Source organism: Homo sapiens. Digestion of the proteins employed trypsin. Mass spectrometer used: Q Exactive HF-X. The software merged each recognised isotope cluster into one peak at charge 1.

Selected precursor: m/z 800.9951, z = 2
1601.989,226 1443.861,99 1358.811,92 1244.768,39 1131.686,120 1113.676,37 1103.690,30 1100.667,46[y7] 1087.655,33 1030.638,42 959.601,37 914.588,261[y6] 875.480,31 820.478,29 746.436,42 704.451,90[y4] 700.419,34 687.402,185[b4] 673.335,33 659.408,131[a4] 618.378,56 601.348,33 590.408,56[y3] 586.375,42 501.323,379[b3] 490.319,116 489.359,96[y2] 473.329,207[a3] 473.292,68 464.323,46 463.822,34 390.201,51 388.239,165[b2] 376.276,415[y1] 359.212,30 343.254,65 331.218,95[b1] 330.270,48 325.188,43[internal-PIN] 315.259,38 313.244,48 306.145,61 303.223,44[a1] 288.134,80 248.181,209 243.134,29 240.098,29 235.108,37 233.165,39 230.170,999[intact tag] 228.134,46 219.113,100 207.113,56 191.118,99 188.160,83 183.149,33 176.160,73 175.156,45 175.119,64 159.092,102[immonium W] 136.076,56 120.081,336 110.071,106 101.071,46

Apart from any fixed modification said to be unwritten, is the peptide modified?
Yes, record a TMT 6/10/11-plex tag on the N-terminus and a TMT 6/10/11-plex tag on K10.

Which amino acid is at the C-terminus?
The residue is lysine (K).

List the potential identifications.
[TMT6plex]-TGLWPINTLK[TMT6plex] [confident, 99%]